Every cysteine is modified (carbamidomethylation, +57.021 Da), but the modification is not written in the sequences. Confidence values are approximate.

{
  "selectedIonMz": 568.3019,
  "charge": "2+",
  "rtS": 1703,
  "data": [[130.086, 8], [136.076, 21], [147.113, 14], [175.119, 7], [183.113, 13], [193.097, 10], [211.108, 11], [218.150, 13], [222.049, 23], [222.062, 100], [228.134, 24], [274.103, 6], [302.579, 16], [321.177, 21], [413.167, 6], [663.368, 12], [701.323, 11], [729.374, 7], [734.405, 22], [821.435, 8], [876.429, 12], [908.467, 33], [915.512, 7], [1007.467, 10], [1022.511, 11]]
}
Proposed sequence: INSSATQLSSK
Chance of being right: 99%
Modified residues: none; Theoretical neutral mass: 1134.5881 Da; Error: +1.0 ppm; Explained intensity: 39%; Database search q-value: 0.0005; Source protein: Transmembrane protein (KK1_017098, A0A151T699); Protein positions: 232-242; Taxon: Cajanus cajan
Fragment matches:
  908.47 y(9)
  228.13 b(2)
  734.41 y(7)
  321.18 y(3)
  147.11 y(1)
  663.37 y(6)
  211.11 b(2)-NH3
  1022.51 y(10)
  821.44 y(8)
  130.09 y(1)-NH3

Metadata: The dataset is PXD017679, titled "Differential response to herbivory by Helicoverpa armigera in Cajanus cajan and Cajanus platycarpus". organism=Cajanus cajan. Sample details: material: leaf. The digestion used trypsin. What were the spectra measured on? Q Exactive HF.